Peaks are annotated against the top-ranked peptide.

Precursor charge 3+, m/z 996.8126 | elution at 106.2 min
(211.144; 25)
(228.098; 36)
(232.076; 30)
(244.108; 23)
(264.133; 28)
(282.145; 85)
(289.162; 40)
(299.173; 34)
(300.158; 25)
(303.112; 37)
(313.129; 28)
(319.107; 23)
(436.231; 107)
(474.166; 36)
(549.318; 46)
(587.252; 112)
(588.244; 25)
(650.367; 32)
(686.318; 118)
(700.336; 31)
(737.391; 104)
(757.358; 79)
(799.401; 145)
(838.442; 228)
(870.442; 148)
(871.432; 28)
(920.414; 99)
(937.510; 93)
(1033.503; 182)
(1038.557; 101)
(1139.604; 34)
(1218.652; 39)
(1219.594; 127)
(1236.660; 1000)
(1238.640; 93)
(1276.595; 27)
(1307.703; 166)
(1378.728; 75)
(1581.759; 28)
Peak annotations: 211.144 (b(2)) | 232.076 (internal-C[+57.0215]A) | 244.108 (internal-WG) | 282.145 (internal-PTT-18) | 289.162 (y(2)) | 300.158 (internal-PTT) | 303.112 (internal-C[+57.0215]AA) | 319.107 (internal-SC[+57.0215]A) | 436.231 (y(3)) | 474.166 (internal-PSC[+57.0215]E) | 549.318 (y(4)) | 587.252 (b(5)) | 650.367 (y(5)) | 686.318 (internal-PSC[+57.0215]ELV) | 700.336 (b(6)) | 737.391 (y(6)) | 799.401 (b(7)) | 838.442 (y(7)) | 870.442 (b(8)) | 937.510 (y(8)) | 1033.503 (b(9)) | 1038.557 (y(9)) | 1139.604 (y(10)) | 1218.652 (y(11)-18) | 1219.594 (b(10)) | 1236.660 (y(11)) | 1276.595 (b(11)) | 1307.703 (y(12)) | 1378.728 (y(13))
Sequence: IPSC[+57.0215]ELVAYWGSSC[+57.0215]AAPTTVTSTLFNR 0.99
Elemental formula: C131H202N34O42S2; Calculated mass: 2987.4157 Da; Precursor mass error: +0.1 ppm; Bonds covered: 20 of 26

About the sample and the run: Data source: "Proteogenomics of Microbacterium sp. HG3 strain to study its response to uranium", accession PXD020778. The sample analysed here came from Microbacterium sp. Experimental condition: strain: HG3. Proteolysis: trypsin. The measurements were made on Q Exactive HF.